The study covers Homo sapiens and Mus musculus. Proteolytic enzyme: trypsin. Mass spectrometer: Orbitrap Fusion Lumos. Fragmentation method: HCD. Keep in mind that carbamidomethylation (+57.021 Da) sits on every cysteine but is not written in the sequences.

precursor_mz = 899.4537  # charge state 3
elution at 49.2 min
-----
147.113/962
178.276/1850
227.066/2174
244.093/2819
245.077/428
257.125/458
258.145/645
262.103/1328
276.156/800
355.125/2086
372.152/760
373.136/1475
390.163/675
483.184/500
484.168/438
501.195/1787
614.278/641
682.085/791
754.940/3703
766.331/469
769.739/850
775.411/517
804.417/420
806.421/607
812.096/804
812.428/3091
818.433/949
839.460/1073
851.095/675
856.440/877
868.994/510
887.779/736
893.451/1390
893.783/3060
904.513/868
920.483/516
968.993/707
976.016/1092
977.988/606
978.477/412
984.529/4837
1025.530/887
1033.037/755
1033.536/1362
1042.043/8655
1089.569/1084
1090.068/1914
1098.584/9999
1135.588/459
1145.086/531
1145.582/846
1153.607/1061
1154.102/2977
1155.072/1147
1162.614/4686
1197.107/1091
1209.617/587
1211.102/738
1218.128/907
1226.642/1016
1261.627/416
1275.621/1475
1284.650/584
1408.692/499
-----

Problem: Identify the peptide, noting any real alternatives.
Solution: [Acetyl]-SDQQLDCALDLMRRLPPQQIEK
Certainty: near certain, 99%

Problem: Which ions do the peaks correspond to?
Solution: y18++ 1098.584, y17++ 1042.043, y16++ 984.529, y19++ 1162.614, y12++ 754.940, p-NH3+++ 893.783, y19-NH3++ 1154.102, internal DQ 244.093, b2-H2O+ 227.066, b3-H2O+ 355.125, y18-NH3++ 1090.068, b4+ 501.195, b3+ 373.136, b21++ 1275.621, p-H2O+++ 893.451, y17-NH3++ 1033.536, y16-NH3++ 976.016, y7+ 839.460, y19-H2O++ 1153.607, y20++ 1226.642, y1+ 147.113, y20-NH3++ 1218.128, y21+++ 856.440, y15++ 904.513, y2+ 276.156, internal DQQ 372.152, y17-H2O++ 1033.037, b20++ 1211.102, y2-H2O+ 258.145, b5+ 614.278, y19+++ 775.411, y14++ 868.994, b4-H2O+ 483.184, internal QQ 257.125, b4-NH3+ 484.168, b2+ 245.077